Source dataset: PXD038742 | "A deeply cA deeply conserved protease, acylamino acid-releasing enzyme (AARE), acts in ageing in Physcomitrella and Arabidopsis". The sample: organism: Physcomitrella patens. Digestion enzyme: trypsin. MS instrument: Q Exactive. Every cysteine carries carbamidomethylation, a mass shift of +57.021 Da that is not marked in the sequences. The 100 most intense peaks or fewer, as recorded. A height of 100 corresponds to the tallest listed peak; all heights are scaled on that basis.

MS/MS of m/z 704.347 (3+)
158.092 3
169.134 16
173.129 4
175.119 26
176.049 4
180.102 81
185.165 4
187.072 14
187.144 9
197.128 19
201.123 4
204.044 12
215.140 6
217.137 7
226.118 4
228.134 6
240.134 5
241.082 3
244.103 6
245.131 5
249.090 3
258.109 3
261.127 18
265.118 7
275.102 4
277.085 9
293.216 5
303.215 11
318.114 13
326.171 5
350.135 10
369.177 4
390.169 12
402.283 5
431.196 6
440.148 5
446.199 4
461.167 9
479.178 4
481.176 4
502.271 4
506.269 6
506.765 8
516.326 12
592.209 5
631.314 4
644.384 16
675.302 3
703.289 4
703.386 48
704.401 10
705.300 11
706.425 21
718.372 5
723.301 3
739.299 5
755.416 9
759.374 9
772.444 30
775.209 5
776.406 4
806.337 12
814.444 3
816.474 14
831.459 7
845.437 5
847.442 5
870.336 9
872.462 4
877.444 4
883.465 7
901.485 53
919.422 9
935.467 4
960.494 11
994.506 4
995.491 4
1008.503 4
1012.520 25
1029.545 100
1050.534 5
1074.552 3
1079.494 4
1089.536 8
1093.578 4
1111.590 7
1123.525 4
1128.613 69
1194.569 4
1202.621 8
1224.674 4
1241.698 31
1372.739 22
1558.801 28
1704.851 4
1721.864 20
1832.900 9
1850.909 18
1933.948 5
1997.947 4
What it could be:
#1 LM[Oxidation]EYGEMLVQEQQNVKR [0.99]
Formula: C89H147N25O30S2; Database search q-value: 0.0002; Neutral mass: 2110.019 Da; Order taken from the database: G5-E6
Annotation: 175.119 y1 +R, 303.215 y2 +K, 402.283 y3 +V, 516.326 y4 +N, 644.384 y5 +Q, 772.444 y6 +Q, 901.485 y7 +E, 1029.545 y8 +Q, 1128.613 y9 +V, 1241.698 y10 +L, 1372.739 y11 +M, 1558.801 y13 +GE, 1721.864 y14 +Y, 1850.909 y15 +E, 1997.947 y16 +M[Oxidation], 261.127 b2 +LM[Oxidation], 390.169 b3 +E, 739.299 b6 +YGE, 870.336 b7 +M, 158.092 y1-NH3, 755.416 y6-NH3, 1012.520 y8-NH3, 506.269 y8-H2O²⁺, 506.765 y8-NH3²⁺, 1111.590 y9-NH3, 1224.674 y10-NH3, 1704.851 y14-NH3, 1832.900 y15-H2O, 1933.948 y16-CH4SO, 197.128 b2-CH4SO, 326.171 b3-CH4SO, 675.302 b6-CH4SO, 806.337 b7-CH4SO, 919.422 b8-CH4SO, 187.072 internal GE, 217.137 internal ML-CO, 228.134 internal VQ, 245.131 internal ML, 249.090 internal M[Oxidation]E-CO, 258.109 internal QE, 277.085 internal M[Oxidation]E, 318.114 internal GEM, 350.135 internal EYG, 431.196 internal GEML, 440.148 internal M[Oxidation]EY, 479.178 internal EYGE, 481.176 internal YGEM